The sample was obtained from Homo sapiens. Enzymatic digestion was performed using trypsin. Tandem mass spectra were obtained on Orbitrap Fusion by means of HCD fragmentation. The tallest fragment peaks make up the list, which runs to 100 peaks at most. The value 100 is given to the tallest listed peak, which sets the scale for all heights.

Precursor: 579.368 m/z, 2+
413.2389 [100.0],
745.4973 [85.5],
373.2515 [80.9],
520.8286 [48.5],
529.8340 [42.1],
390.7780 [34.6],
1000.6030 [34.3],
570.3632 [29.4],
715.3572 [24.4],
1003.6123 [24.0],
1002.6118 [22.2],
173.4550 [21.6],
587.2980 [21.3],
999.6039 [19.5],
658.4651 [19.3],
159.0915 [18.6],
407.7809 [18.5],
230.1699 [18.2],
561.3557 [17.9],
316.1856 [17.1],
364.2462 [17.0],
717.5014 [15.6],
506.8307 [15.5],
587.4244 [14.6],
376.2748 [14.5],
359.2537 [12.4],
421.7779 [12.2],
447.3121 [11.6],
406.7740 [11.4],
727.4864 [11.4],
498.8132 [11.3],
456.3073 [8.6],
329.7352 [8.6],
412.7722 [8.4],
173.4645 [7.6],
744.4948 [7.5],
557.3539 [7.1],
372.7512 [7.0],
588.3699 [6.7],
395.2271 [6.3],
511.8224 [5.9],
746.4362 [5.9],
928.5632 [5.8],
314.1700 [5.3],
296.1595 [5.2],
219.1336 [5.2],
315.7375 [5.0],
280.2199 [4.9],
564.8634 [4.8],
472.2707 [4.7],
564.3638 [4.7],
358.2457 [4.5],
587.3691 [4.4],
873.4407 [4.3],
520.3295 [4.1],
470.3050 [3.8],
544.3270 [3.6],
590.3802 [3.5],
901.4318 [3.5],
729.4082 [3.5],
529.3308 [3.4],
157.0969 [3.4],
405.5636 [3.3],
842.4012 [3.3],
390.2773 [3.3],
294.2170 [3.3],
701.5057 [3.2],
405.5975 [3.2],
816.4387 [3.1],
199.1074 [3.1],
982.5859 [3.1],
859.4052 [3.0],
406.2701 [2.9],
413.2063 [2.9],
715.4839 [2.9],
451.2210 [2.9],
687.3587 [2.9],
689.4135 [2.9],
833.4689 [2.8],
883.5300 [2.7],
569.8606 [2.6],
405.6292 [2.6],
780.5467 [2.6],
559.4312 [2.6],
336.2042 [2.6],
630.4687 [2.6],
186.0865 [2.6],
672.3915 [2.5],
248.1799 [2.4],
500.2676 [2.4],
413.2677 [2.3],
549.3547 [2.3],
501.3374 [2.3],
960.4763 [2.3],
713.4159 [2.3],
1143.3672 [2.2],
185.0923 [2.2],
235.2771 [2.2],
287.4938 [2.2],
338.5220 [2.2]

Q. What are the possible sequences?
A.
1. (+229.16)-K(+229.16)ASPPTV: 99%

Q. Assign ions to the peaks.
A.
219.1336  y(2)
316.1856  y(3)
413.2389  y(4)
500.2676  y(5)
587.4244  b(1)
658.4651  b(2)
745.4973  b(3)
421.7779  b(4)²⁺
470.3050  b(5)²⁺
520.8286  b(6)²⁺
395.2271  y(4)-H2O
727.4864  b(3)-H2O
412.7722  b(4)-H2O²⁺
413.2677  b(4)-NH3²⁺
511.8224  b(6)-H2O²⁺
559.4312  a(1)
630.4687  a(2)
717.5014  a(3)
570.3632  precursor-H2O²⁺
296.1595  internal-PPT
230.1699  whole tag